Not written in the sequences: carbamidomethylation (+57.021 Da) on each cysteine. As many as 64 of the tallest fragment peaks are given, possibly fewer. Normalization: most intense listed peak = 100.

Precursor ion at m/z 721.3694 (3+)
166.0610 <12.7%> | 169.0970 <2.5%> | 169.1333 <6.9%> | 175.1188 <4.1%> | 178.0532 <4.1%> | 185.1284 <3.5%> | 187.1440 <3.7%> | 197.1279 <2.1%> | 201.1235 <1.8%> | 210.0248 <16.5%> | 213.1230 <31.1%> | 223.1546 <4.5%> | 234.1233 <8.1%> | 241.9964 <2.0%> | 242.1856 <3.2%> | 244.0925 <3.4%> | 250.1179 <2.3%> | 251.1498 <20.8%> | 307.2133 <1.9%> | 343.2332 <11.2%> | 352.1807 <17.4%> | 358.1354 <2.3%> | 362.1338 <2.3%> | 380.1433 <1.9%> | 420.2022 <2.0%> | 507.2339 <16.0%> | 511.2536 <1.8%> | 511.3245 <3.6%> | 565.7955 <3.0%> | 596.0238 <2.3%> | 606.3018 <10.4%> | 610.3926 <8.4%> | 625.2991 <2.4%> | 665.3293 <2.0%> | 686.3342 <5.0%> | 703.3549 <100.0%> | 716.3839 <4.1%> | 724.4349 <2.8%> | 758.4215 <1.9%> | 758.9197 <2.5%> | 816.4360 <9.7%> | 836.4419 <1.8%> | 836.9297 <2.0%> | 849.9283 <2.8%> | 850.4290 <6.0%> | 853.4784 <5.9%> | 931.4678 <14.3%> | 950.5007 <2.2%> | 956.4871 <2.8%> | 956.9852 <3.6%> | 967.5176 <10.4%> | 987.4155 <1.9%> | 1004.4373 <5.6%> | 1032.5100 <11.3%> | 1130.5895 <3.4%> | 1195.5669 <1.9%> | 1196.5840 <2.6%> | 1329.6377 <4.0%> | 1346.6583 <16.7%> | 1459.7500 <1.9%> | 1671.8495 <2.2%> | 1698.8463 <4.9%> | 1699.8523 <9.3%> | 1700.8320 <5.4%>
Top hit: KLTPAVNENYTDIPVSNMR (high, 99%)
Calculated monoisotopic mass: 2161.0838 Da
Intensity explained: 62%
Backbone bonds with an ion: 15 of 18
Neutral mass: 2161.086 Da
Specificity: one end was not made by the enzyme
Assigned peaks: y1 (175.1188), y3 (420.2022), y4 (507.2339), y5 (606.3018), y6 (703.3549), y6(2+) (352.1807), y7 (816.4360), y8 (931.4678), y9 (1032.5100), y10 (1195.5669), b2 (242.1856), b3 (343.2332), b5 (511.3245), b6 (610.3926), b7 (724.4349), b8 (853.4784), b9 (967.5176), b10 (1130.5895), b10(2+) (565.7955), b12 (1346.6583), b13 (1459.7500), y6-NH3 (686.3342), b8-NH3 (836.4419), b9-NH3 (950.5007), b12-NH3 (1329.6377), PA internal (169.0970), PV-CO internal (169.1333), PV internal (197.1279), NE internal (244.0925), NEN internal (358.1354), YTD-H2O internal (362.1338), YTD internal (380.1433), PAVNE internal (511.2536)

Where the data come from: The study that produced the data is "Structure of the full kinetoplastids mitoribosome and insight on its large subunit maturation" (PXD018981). Species listed for the study: Leishmania tarentolae and Trypanosoma cruzi cruzi. The peptides result from digestion with trypsin. The instrument used was Q Exactive.